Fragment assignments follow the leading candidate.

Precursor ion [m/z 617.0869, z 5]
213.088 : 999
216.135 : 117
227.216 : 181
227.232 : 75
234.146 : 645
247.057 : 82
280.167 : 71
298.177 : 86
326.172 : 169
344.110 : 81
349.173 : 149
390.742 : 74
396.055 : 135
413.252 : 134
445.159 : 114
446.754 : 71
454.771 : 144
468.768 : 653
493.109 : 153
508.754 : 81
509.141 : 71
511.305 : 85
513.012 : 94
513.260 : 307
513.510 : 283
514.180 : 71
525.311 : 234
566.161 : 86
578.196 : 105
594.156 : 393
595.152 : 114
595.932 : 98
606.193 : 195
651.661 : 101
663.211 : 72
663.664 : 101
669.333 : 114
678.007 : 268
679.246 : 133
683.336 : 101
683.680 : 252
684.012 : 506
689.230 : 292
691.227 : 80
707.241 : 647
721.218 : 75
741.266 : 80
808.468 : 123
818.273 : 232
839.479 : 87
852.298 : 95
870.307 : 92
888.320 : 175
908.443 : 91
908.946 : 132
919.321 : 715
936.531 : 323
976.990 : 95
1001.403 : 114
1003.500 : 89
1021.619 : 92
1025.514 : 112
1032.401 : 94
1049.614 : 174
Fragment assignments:
y2-H2O+ 216.135
y2+ 234.146
internal-PSL-H2O 280.167
internal-PSL 298.177
internal-LPD 326.172
internal-PPC[+45.9877] 344.110
y3+ 349.173
internal-PC[+45.9877]C[+45.9877] 396.055
b4+ 445.159
internal-PPC[+45.9877]C[+45.9877] 493.109
internal-PC[+45.9877]C[+45.9877]L 509.141
a5+ 566.161
b5+ 594.156
internal-PPC[+45.9877]C[+45.9877]L 606.193
y17+++ 651.661
a6+ 679.246
y18+++ 684.012
b6-H2O+ 689.230
b6+ 707.241
internal-PC[+45.9877]C[+45.9877]LPD 721.218
y6-H2O+ 741.266
y7-H2O+ 870.307
y7+ 888.320
b8+ 919.321
y17++ 976.990
y8+ 1001.403
y18++ 1025.514
b9+ 1032.401
Candidate peptides:
1. TPPC(mmts)C(mmts)LPDIPGVTRPSLQIIEQEEDSK and an aluminium ion in place of three protons (+23.958 Da), position not fixed by the fragments [toss-up]

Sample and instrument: Sample origin: Danio rerio. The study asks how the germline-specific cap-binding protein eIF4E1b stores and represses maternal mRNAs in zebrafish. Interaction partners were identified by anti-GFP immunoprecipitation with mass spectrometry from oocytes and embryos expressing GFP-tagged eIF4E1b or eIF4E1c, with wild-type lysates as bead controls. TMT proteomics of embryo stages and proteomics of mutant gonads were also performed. Protease: trypsin. The technique used to fragment the peptides was HCD.